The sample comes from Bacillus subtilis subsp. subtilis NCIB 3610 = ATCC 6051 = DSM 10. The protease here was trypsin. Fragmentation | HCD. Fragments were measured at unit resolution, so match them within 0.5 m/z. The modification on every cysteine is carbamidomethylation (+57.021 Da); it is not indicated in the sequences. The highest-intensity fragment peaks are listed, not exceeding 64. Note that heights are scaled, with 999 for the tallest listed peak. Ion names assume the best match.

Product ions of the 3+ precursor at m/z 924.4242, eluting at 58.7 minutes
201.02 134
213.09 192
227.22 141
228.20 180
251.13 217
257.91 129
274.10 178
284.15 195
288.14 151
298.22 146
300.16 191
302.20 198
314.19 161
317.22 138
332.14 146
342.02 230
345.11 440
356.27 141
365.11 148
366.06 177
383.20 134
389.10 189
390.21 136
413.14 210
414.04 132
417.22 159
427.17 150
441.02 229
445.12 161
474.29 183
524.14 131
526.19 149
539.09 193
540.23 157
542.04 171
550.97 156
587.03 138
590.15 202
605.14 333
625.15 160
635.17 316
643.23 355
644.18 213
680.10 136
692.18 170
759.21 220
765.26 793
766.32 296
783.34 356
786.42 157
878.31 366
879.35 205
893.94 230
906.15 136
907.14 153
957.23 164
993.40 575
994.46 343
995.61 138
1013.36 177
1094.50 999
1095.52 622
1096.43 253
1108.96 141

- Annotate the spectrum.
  {"288.14": "y2 +LR", "345.11": "y3 +G", "474.29": "y4 +E", "605.14": "y5 +M", "765.26": "y6 +C", "383.20": "y6++", "878.31": "y7 +I", "993.40": "y8 +D", "1094.50": "y9 +T", "298.22": "b3 +LPS", "445.12": "b4 +F", "643.23": "b6 +PT", "1013.36": "b10", "783.34": "b15++", "427.17": "b4-H2O", "524.14": "b5-H2O", "692.18": "b14-H2O++", "766.32": "y6 M+1", "879.35": "y7 M+1", "994.46": "y8 M+1", "1095.52": "y9 M+1"}

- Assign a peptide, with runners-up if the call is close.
  LPSFPTPDGTSADDYLTDICMEGLR, probability 99%

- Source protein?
  DNA polymerase III subunit alpha (dnaE, O34623), residues 268 to 292.

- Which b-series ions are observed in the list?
  b3, b4, b6, b10 and b15.

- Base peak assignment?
  m/z 1094.50 = y9; the last 9 residues (TDICMEGLR), charge 1+.